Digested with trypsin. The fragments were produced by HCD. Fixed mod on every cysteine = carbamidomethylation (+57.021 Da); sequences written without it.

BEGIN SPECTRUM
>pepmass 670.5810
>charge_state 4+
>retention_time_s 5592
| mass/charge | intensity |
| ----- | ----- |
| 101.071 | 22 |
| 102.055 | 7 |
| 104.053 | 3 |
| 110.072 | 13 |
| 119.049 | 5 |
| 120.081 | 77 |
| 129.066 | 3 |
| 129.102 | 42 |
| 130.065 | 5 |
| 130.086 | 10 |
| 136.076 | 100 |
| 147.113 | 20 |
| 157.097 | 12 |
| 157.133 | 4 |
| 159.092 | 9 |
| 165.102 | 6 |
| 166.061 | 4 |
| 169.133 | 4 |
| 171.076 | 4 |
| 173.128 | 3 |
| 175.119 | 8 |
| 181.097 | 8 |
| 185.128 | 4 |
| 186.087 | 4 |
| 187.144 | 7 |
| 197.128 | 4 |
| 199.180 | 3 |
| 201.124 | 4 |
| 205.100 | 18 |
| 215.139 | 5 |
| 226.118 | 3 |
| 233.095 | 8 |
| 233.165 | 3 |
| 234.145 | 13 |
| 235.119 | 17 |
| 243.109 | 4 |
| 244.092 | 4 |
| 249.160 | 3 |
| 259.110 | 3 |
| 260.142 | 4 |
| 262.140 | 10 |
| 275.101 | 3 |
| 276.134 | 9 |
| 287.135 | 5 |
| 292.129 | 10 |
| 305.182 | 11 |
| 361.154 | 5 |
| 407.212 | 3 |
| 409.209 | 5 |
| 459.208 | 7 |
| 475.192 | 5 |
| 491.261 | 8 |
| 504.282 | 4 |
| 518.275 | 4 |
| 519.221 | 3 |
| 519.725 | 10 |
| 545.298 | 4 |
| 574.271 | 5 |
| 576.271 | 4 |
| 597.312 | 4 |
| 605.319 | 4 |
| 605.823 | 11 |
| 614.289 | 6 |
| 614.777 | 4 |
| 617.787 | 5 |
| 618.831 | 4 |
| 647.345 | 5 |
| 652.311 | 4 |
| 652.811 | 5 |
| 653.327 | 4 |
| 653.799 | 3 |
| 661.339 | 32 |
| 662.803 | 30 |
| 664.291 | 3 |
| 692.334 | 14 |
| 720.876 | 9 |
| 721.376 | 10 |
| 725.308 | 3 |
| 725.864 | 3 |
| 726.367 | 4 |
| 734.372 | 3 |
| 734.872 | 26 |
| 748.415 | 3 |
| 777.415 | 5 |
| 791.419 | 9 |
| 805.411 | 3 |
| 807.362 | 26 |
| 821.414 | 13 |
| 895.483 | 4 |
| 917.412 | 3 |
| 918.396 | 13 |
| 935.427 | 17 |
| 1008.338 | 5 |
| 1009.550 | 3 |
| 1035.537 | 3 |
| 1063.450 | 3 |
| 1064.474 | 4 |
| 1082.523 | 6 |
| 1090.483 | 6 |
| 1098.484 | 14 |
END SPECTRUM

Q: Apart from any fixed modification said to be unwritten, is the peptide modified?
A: No reportable modification.

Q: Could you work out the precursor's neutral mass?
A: Evaluating 4 × (m/z − 1.00728) gives 2678.295 Da.

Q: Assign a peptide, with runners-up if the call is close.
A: TMQNVKHPVTGQFLYQDSNWASK (99%)

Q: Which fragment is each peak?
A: 101.071 immonium Q; 104.053 immonium M; 110.072 immonium H; 120.081 immonium F; 129.102 y1-H2O; 130.086 y1-NH3; 136.076 immonium Y; 147.113 y1; 159.092 immonium W; 169.133 PV-CO internal; 173.128 VT-CO internal; 186.087 GQ internal; 197.128 PV internal; 201.124 VT internal; 205.100 a2; 233.095 b2; 234.145 y2; 235.119 HP internal; 243.109 QN internal; 244.092 QD internal; 276.134 QF internal; 287.135 TGQ internal; 292.129 YQ internal; 305.182 y3; 361.154 b3; 459.208 y8-H2O++; 475.192 b4; 491.261 y4; 518.275 b9++; 574.271 b5; 597.312 b11++; 661.339 b12++; 692.334 y6; 725.864 b13-H2O++; 726.367 b13-NH3++; 734.872 b13++; 791.419 b14++; 807.362 y7; 821.414 b7-H2O; 917.412 y8-H2O; 918.396 y8-NH3; 935.427 y8; 1035.537 b9; 1098.484 y9

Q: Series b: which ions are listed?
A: b2, b3, b4, b5, b9, b11, b12, b13 and b14.

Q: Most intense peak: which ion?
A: m/z 136.076 is immonium Y: the immonium ion of tyrosine.

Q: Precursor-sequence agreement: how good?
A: Since the calculated m/z is 670.5801, the error works out to +1.4 ppm.